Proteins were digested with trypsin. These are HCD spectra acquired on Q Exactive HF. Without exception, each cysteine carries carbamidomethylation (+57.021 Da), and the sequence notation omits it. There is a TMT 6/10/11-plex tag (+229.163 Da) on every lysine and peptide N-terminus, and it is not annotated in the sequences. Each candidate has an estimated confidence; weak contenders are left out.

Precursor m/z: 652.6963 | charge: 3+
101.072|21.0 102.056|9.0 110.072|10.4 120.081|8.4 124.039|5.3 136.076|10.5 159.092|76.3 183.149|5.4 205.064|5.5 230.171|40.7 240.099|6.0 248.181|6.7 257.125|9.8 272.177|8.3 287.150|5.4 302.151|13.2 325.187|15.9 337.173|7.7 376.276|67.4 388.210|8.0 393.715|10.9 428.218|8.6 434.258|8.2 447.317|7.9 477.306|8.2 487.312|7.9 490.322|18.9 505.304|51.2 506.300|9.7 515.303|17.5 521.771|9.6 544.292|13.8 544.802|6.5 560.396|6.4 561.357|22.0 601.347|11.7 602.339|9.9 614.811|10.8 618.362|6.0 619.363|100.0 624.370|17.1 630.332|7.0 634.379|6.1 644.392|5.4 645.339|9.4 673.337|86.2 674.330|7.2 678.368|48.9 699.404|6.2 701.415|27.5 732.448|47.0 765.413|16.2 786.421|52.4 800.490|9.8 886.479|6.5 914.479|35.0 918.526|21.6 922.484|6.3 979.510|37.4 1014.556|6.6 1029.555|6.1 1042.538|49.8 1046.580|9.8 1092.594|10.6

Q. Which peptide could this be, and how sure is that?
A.
- GEVYPFGIVGM(+15.99)ANK [confident]

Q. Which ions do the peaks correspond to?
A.
immonium E 102.056
immonium F 120.081
immonium Y 136.076
tag ion 230.171
PFG internal 302.151
y1+ 376.276
a3+ 487.312
y2+ 490.322
b3+ 515.303
y3+ 561.357
y4-CH4SO+ 644.392
b4+ 678.368
y5-CH4SO+ 701.415
y5+ 765.413
b6+ 922.484
b7+ 979.510
b8+ 1092.594

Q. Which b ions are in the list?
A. b3, b4, b6, b7 and b8.

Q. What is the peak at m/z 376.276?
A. m/z 376.276 is assigned as y1+, that is, the last residue (K), charge 1+.